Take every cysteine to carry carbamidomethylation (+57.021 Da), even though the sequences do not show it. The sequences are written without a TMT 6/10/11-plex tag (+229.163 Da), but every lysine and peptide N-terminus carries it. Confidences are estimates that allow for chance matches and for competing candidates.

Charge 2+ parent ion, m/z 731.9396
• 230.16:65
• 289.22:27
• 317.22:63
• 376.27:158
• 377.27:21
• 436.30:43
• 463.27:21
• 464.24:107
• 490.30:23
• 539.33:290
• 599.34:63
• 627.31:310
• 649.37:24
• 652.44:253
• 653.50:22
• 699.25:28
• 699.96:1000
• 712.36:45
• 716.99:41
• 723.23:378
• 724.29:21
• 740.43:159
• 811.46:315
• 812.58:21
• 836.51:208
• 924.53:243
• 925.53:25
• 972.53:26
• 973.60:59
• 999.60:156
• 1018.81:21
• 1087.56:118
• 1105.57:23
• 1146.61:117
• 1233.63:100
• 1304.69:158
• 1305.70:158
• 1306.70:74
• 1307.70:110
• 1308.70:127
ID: SFYLALYK (99%)
Formula: C67[13C]8H113N11[15N]2O16; Mass error: +0.6 ppm; Explained intensity: 60%; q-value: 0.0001; Source protein: Ribosome quality control complex subunit TCF25 (TCF25, Q9BQ70); Protein's organism: Homo sapiens
Peaks accounted for: 376.27 y1 | 539.33 y2 | 652.44 y3 | 836.51 y5 | 999.60 y6 | 1146.61 y7 | 317.22 b1 | 464.24 b2 | 627.31 b3 | 740.43 b4 | 811.46 b5 | 924.53 b6 | 1087.56 b7 | 289.22 a1 | 436.30 a2 | 599.34 a3 | 712.36 a4 | 723.23 p-H2O++ | 377.27 y1 M+1 | 653.50 y3 M+1 | 812.58 b5 M+1 | 925.53 b6 M+1

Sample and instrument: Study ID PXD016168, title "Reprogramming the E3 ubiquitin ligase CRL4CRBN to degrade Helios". The sample was taken from Homo sapiens. Experimental condition: run type: fraction series; strain: Jurkat; material: cells; health: T-cell acute lymphoblastic leukemia cell line; time: 4 hours; tmt channels: vehicle (DMSO) x3, ALV1 1 µM, ALV2 1 µM; fraction: 6. The digestion used trypsin. Instrument: Orbitrap Fusion Lumos, CID. MS2 resolution: low (0.5 m/z tolerance).